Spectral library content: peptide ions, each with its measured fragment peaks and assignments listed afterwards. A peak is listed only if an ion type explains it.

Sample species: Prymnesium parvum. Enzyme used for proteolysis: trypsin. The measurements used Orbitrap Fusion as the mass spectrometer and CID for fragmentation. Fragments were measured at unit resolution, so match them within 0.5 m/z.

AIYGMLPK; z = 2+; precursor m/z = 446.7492
157.2 28 a2
185.2 31 b2
244.2 6 y2
348.2 5 b3
354.6 6 y6^2
357.2 2 y3
437.7 2 precursor-H2O^2
488.4 4 y4
545.3 11 y5
649.4 5 b6
708.4 100 y6
ID confidence: 99%

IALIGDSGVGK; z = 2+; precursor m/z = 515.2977
157.2 5 a2
185.2 21 b2
204.2 5 y2
298.3 38 b3
360.2 3 y4
383.3 22 a4
411.3 36 b4
423.2 28 y9^2
440.4 2 a5
447.3 4 y5
468.3 4 b5
506.2 33 precursor-H2O^2
555.4 6 a6
562.3 9 y6
583.3 3 b6
619.4 100 y7
715.4 3 y8-NH3
732.4 46 y8
826.5 6 b9
845.5 48 y9
916.5 7 y10
ID confidence: 99%